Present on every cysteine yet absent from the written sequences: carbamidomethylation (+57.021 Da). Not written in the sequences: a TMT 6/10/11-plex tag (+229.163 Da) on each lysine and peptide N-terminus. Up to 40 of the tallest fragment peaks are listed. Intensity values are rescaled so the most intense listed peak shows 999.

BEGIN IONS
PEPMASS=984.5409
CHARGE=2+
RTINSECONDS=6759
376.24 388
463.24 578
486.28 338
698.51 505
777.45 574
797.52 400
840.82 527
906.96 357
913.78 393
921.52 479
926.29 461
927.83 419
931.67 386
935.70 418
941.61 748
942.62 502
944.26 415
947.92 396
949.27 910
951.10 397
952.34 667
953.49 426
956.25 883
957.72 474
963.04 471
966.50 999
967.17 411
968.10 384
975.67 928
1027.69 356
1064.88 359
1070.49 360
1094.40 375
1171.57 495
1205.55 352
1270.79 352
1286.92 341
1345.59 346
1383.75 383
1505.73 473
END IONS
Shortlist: {"QQVLVTEESFDSK": "99%"}
PTMs: only the fixed ones; Formula: C81[13C]8H144N18[15N]2O29; Intensity explained: 35%; Backbone bonds with an ion: 8 of 12; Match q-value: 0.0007; Protein's organism: Homo sapiens; Observed mass: 1967.067 Da; Order not shown by the fragments: Q1-Q2, E8-D11
Interpreted peaks:
975.67  precursor-H2O(2+)
941.61  y6
463.24  y2
698.51  b4
942.62  y6+i
1171.57  y8
1505.73  b11
797.52  b5
376.24  y1
1383.75  y10
1070.49  y7
1027.69  b7
1270.79  y9
486.28  b2

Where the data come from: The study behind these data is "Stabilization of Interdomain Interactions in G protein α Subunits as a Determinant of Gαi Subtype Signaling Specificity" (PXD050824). Source organism: Homo sapiens. Enzyme: trypsin. Instrument = Orbitrap Fusion; fragmentation = CID. Fragment masses are of low resolution, good to about 0.5 m/z.